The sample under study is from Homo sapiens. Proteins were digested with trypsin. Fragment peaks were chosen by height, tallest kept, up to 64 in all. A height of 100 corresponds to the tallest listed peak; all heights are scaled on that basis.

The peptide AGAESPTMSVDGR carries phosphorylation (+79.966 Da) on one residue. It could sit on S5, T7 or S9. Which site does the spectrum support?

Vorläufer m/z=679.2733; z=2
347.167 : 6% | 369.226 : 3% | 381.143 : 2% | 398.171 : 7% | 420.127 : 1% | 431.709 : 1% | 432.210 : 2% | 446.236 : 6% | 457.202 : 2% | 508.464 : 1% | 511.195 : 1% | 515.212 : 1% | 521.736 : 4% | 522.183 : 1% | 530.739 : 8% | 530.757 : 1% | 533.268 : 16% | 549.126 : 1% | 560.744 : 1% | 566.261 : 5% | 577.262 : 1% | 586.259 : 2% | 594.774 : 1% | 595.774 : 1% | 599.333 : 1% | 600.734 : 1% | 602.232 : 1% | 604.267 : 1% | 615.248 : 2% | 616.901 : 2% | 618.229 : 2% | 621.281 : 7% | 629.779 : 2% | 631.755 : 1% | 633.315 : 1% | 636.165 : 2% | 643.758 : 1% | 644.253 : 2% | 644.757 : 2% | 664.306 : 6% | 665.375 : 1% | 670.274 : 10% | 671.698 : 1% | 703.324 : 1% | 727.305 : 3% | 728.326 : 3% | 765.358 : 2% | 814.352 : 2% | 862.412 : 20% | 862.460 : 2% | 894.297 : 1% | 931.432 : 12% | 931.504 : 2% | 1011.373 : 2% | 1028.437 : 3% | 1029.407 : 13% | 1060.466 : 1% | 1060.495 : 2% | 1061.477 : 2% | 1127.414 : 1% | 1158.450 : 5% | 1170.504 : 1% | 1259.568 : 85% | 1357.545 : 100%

The position is S5, as in AGAES(ph)PTMSVDGR. It is S5, and not T7, that fits y8^2 at 431.709, y7 at 765.358 and y8 at 862.412. S5 fits y5 at 533.268, y6 at 664.306 and y8 at 862.412; the alternative, S9, fails to.

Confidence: very high, 99%
Fragment matches: 347.167 is y3; 446.236 is y4; 533.268 is y5; 664.306 is y6; 765.358 is y7; 862.412 is y8; 431.709 is y8^2; 1029.407 is y9; 515.212 is y9^2; 1158.450 is y10; 615.248 is y11^2; 643.758 is y12^2; 931.432 is y9-98; 1060.466 is y10-98; 530.739 is y10-98^2; 566.261 is y11-98^2; 594.774 is y12-98^2; 398.171 is b5-98; 727.305 is b8-98; 1028.437 is b11-98; 670.274 is prec-18^2; 1357.545 is prec; 1061.477 is y10-98 iso1